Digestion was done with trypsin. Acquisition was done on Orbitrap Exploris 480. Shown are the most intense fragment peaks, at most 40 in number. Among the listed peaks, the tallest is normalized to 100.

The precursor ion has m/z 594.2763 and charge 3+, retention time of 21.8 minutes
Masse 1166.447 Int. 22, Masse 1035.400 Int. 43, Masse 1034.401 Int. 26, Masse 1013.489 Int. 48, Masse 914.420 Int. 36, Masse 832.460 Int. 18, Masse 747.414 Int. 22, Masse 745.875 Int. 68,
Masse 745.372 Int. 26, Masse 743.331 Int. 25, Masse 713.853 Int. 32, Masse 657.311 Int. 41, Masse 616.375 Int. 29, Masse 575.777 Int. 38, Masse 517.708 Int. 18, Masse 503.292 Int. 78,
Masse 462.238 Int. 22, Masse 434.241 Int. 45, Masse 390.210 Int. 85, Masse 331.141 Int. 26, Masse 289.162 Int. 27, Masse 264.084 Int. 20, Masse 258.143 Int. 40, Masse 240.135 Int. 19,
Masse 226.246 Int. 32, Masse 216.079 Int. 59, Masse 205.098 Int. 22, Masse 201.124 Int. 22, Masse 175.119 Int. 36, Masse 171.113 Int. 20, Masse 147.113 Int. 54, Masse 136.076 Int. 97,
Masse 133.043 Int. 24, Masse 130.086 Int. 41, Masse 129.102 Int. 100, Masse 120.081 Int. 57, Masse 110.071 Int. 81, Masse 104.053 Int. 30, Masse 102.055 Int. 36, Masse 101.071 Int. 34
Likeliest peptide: C[+57.0215]MLDRNEDMLITGGR - confident, 99%
Modified residues: carbamidomethylation on C1
Calculated mass: 1779.8066 Da
Bonds covered: 7 of 14
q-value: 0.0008
Neutral mass: 1779.807 Da
Annotated peaks: 175.119 is y1; 289.162 is y3; 390.210 is y4; 503.292 is y5; 616.375 is y6; 747.414 is y7; 745.372 is y13++; 1034.401 is b8; 517.708 is b8++; 133.043 is a1; 264.084 is a2; 102.055 is imm(E); 104.053 is imm(M)